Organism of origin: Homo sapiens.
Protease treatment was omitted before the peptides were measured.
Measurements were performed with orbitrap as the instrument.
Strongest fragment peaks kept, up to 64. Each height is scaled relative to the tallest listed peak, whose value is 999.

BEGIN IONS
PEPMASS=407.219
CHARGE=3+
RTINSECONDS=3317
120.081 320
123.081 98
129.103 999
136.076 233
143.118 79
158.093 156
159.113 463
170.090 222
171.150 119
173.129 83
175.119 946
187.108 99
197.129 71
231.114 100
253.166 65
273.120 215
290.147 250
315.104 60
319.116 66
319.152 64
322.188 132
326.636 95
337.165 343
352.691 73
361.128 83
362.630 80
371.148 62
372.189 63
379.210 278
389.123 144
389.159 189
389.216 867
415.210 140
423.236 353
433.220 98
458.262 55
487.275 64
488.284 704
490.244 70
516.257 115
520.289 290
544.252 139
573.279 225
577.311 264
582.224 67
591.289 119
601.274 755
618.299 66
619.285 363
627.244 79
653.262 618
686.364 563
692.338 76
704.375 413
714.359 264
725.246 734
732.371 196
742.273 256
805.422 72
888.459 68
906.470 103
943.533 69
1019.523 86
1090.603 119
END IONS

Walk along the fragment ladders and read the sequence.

The neutral mass calculated from the precursor m/z 407.219 and charge 3+ is 1218.635 Da.

y series, read from the C-terminus, starting from water plus a proton (19.018):
y1 175.119: +156.101 = R
y2 290.147: +115.028 = D
y3 389.216: +99.069 = V
y4 488.284: +99.068 = V
y 943.533: +455.249 = a gap, left open
y 1090.603: +147.070 = F
Spacing between the final y ion and MH+: 129.04 = E

Stepping through the b ions from the N-terminus, beginning from a proton (1.007):
b 433.220: +432.213 = a gap, left open
b 619.285: +186.065 = tentatively W, or A + D, or E + G, order unknown
b 732.371: +113.086 = L/I

Across the two ladders, b 433.220 to the complement of y 943.533: 156.10 = R

So far the sequence reads EFR[186.065 Da]LVVDR, with masses in place of the unread parts. Any L could be I.

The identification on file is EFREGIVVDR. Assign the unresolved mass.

EG weighs 186.064, for the gap of 186.065.
Calculated mass 1218.636 Da; observed 1218.635 Da.

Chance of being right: 0.99
Peaks accounted for:
F immonium 120.081
y1-NH3 158.093
y1 175.119
y2-NH3 273.120
y2 290.147
y3-NH3 372.189
y3 389.216
b3-H2O 415.210
b3 433.220
y4 488.284
int. FREG 490.244
b4-H2O 544.252
a5 591.289
b5-H2O 601.274
b5 619.285
a6 704.375
b6-H2O 714.359
b6 732.371
y8 943.533
y9 1090.603